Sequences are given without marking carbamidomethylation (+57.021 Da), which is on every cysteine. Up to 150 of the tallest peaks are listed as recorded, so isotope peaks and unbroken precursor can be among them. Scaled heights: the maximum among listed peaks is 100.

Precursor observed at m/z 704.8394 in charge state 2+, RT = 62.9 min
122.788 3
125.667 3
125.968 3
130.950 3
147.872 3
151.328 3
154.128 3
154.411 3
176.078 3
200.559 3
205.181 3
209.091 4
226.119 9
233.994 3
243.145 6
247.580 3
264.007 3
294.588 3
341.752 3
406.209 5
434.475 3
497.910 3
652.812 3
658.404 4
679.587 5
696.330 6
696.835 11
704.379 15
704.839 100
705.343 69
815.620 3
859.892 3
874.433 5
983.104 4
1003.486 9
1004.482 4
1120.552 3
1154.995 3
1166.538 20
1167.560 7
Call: NKYEDEINK(succ)R
Estimated confidence: 90%
Mods: succinylation on K9
Molecular formula: C59H93N17O23
Matched intensity: 66%
Bonds covered: 3 of 9
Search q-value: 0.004
Measured neutral mass: 1407.664 Da
Annotation: 874.433 y6, 1003.486 y7, 1166.538 y8, 243.145 b2, 406.209 b3, 226.119 b2-NH3, 696.330 p-NH3²⁺, 704.839 p²⁺, 705.343 p²⁺ iso1, 1004.482 y7 iso1

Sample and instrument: Source organism: Saccharomyces cerevisiae. Sample conditions: material: mitochondria (mitoplasts); genotype: wild type; extract: anti-succinyllysine enrichment. Proteins were subjected to digestion with trypsin. Setup: LTQ Orbitrap Elite, HCD.